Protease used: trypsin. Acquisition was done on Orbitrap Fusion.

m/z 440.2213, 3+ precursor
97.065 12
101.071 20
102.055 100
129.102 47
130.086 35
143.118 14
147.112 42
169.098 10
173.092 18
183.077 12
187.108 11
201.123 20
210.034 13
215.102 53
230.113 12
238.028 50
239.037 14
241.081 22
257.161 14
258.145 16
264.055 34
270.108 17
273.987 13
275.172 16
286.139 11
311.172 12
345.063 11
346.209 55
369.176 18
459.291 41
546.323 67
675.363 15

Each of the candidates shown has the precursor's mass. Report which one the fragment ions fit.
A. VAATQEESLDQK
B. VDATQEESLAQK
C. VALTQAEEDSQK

VDATQEESLAQK, labeled B. Count the b and y ions that match: 2 for A, 8 for B and 2 for C.

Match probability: 0.99
Peak annotations: 147.112 (y1) | 275.172 (y2) | 346.209 (y3) | 459.291 (y4) | 546.323 (y5) | 675.363 (y6) | 215.102 (b2) | 286.139 (b3) | 129.102 (y1-H2O) | 130.086 (y1-NH3) | 257.161 (y2-H2O) | 369.176 (b4-H2O) | 187.108 (a2) | 258.145 (a3) | 173.092 (int(AT)) | 201.123 (int(SL)) | 230.113 (int(TQ)) | 101.071 (Imm-Q) | 102.055 (Imm-E)